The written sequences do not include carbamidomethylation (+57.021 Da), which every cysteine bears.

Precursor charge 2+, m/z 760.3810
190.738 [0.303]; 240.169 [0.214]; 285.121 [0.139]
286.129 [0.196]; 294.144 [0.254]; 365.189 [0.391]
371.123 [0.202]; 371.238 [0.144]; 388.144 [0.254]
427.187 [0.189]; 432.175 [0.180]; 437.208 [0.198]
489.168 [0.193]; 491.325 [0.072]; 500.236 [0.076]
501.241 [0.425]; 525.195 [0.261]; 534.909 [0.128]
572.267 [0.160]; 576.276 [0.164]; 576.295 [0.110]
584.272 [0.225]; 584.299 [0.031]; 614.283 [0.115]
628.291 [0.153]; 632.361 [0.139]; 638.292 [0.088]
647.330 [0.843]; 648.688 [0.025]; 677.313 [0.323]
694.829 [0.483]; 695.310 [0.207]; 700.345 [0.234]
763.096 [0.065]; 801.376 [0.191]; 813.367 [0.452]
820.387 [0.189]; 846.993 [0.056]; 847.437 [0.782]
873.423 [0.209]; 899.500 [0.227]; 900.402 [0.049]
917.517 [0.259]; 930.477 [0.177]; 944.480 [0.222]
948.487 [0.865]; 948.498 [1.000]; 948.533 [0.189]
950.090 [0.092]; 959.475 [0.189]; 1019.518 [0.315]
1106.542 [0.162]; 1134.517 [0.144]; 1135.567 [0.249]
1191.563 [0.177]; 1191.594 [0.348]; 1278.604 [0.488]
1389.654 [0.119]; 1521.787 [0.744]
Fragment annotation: y4 576.30, y5 +A 647.33, y7 +SL 847.44, y8 +T 948.49, y9 +A 1019.52, y11 +GD 1191.56, y12 +S 1278.60, b6 572.27, b9 +TSL 873.42, b10 +A 944.48, y8-H2O 930.48, y13-NH3 1389.65, y13-H2O++ 694.83, y13-NH3++ 695.31, internal QSGD 388.14
Best hit: LQSGDATSLASWQR
How sure: firm
Modifications: none
Elemental formula: C64H102N20O23
Monoisotopic mass: 1518.7427 Da
Mass error: +3.1 ppm
Share of listed intensity explained: 36%
Bond coverage: 7 of 13
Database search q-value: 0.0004
Observed mass: 1518.747 Da

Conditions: The sample material stems from Chlamydomonas reinhardtii. Sample details: material: purified mitochondria; extract: immunoprecipitation eluate. Proteolysis was carried out with trypsin. Acquisition instrument: Q Exactive.